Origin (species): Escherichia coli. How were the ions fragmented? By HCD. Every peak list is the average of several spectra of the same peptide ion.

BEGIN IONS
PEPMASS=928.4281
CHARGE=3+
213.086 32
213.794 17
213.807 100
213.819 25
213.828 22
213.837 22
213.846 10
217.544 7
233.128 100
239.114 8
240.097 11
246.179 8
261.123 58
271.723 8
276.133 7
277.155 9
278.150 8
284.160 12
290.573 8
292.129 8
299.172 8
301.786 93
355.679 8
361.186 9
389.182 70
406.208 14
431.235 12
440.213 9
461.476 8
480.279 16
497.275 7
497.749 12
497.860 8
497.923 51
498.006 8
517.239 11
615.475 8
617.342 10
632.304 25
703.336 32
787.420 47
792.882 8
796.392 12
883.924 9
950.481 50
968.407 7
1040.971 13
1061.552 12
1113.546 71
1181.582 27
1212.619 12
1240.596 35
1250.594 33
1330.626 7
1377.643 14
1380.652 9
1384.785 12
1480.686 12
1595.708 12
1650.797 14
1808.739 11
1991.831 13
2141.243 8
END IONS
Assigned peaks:
y4 431.24
y7 787.42
y8 950.48
y9 1113.55
y10 1250.59
y12 1480.69
y13 1595.71
y18^2 1040.97
b3 284.16
b6 703.34
int. PYQ 389.18
int. PYQQ 517.24
Peptide: SVPYQQGEEAVDTEHYYGLWNAAR, 0.90
Intensity explained: 28%
Protein match: Diaminopimelate decarboxylase (lysA, P00861)
Residues: 229-252
Taxon: Escherichia coli
Order taken from the database: S1-P3, Y4-Q6, G7-V11, T13-E14, G18-W20, N21-R24